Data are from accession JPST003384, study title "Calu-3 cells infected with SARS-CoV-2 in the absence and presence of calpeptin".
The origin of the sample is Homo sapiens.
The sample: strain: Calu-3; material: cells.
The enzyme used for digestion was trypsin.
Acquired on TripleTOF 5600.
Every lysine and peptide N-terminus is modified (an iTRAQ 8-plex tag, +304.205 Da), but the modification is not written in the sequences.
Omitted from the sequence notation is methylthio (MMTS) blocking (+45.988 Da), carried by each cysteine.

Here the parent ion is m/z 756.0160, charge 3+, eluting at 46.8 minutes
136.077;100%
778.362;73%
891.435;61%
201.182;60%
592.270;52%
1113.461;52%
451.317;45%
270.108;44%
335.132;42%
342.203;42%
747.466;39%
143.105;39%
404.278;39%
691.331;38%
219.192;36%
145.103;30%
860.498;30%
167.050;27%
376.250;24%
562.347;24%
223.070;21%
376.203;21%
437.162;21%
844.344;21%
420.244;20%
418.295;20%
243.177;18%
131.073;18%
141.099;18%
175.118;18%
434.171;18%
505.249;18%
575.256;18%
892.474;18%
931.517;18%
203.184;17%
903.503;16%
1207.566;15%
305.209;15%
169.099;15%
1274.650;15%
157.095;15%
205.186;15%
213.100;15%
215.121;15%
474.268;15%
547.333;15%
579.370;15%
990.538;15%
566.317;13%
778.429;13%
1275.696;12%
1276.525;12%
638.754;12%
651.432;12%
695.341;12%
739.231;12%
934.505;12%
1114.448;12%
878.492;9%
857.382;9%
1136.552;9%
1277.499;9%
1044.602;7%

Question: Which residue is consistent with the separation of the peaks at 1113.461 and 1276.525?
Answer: Peak-to-peak difference 163.064; matches tyrosine (Y), residue mass 163.063.

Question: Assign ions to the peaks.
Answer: immonium Y at 136.077 | y1 at 175.118 | internal PGD at 270.108 | cleaved tag at 305.209 | b1 at 420.244 | a3 at 566.317 | y5 at 592.270 | y6 at 691.331 | b4 at 695.341 | y7 at 778.362 | b5 at 844.344 | y8 at 891.435 | y9 at 990.538 | b8 at 1113.461 | y10-NH3 at 1136.552 | b9 at 1276.525

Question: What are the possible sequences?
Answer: {"DSSTCPGDYVLSVSENSR": 0.99}

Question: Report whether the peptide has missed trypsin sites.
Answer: Zero.